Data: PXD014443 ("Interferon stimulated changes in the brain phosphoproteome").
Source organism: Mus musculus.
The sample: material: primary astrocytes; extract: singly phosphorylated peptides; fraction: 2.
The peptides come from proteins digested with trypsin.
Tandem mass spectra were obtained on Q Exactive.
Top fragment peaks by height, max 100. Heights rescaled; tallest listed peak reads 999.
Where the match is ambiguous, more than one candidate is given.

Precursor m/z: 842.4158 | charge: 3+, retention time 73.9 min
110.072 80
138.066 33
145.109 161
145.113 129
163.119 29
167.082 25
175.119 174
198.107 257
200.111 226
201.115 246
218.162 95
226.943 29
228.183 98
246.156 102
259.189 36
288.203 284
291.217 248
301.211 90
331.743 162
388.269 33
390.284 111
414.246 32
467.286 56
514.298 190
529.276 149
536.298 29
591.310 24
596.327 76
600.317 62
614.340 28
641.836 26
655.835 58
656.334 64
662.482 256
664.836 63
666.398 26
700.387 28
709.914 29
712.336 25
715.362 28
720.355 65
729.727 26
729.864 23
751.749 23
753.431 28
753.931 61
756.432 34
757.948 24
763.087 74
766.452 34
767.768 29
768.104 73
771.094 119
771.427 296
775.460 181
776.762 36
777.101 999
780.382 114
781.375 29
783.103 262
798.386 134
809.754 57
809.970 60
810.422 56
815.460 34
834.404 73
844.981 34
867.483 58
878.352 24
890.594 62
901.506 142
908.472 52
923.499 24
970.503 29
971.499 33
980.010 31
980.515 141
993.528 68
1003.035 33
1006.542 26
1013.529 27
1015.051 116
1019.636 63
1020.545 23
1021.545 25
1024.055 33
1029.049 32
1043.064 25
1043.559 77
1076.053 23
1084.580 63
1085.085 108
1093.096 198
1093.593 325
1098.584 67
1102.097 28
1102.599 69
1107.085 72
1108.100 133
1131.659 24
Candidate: [iTRAQ4plex]-RPS[Phospho]ES[Phospho]DK[iTRAQ4plex]EEELDK[iTRAQ4plex]VK[iTRAQ4plex], secure
Molecular formula: C90[13C]12H175N25[15N]4O40P2
Monoisotopic mass: 2524.2310 Da
Bonds covered: 7 of 14
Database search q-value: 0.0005
Species: Mus musculus
Peak labels:
145.109 whole tag
291.217 y1
301.211 b1
331.743 y3++
390.284 y2
467.286 b3-H3PO4
596.327 b4-H3PO4
662.482 y3
766.452 y9-H2O++
775.460 y9++
809.754 p-H3PO4+++
867.483 y11-H3PO4++
878.352 b6-H3PO4
890.594 y5
1019.636 y6
1131.659 y7-NH3